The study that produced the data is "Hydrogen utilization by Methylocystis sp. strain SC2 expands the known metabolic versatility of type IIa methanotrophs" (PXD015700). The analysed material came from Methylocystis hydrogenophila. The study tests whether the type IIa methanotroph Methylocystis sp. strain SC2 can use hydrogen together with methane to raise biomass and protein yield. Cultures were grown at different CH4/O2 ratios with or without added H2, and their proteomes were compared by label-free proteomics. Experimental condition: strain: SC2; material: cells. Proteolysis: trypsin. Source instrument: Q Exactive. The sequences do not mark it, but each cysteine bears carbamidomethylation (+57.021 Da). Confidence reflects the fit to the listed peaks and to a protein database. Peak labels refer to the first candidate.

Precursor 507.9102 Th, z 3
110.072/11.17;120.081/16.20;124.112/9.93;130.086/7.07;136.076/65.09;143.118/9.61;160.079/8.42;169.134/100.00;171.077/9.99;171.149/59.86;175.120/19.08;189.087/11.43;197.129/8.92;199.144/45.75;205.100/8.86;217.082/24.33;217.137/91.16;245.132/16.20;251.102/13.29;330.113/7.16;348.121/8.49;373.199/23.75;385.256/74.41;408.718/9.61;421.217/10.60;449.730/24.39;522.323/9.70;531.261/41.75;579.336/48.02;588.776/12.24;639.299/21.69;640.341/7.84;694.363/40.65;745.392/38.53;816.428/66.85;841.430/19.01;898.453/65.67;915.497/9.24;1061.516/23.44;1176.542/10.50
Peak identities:
- 175.120: y1
- 385.256: y3
- 579.336: y5
- 694.363: y6
- 841.430: y7
- 421.217: y7 2+
- 898.453: y8
- 449.730: y8 2+
- 1061.516: y9
- 531.261: y9 2+
- 1176.542: y10
- 588.776: y10 2+
- 639.299: y11 2+
- 245.132: b2
- 217.137: a2
- 189.087: internal TD-CO
- 217.082: internal TD
- 330.113: internal MTD-H2O
- 348.121: internal MTD
- 110.072: immonium H
- 120.081: immonium F
- 136.076: immonium Y
Rank 1: IMTDYGFDGHPLR
Confidence: very high
Could also be: nothing close
Modifications: none; Formula: C68H100N18O20S; Theoretical neutral mass: 1520.7082 Da; Precursor mass error: +0.4 ppm; Matched intensity: 60%; Cleavages seen: 9 of 12; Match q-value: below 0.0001; Source protein: NADH-quinone oxidoreductase subunit C (nuoC, A0A3G8M2V6); Precursor neutral mass: 1520.709 Da; Stretches of unproven order: I1-M2, G9-H10, P11-L12